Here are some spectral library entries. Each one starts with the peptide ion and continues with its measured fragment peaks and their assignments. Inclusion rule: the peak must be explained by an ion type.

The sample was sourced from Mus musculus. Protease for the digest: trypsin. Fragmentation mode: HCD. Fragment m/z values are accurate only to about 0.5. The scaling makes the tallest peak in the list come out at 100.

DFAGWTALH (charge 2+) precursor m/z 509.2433
110.16 2 immonium H
120.12 8 immonium F
156.12 16 y1
159.09 5 immonium W
235.14 100 a2
251.17 2 y2-H2O
263.12 49 b2
269.16 12 y2
334.10 8 b3
340.17 8 y3
391.15 5 b4
441.18 15 y4
442.10 4 y4 M+1
627.33 9 y5
628.27 4 y5 M+1
666.23 3 y6-H2O
684.29 33 y6
685.27 13 y6 M+1
737.27 5 y7-H2O
738.26 2 y7-H2O M+1
755.35 51 y7
756.38 17 y7 M+1
Estimated probability: 0.99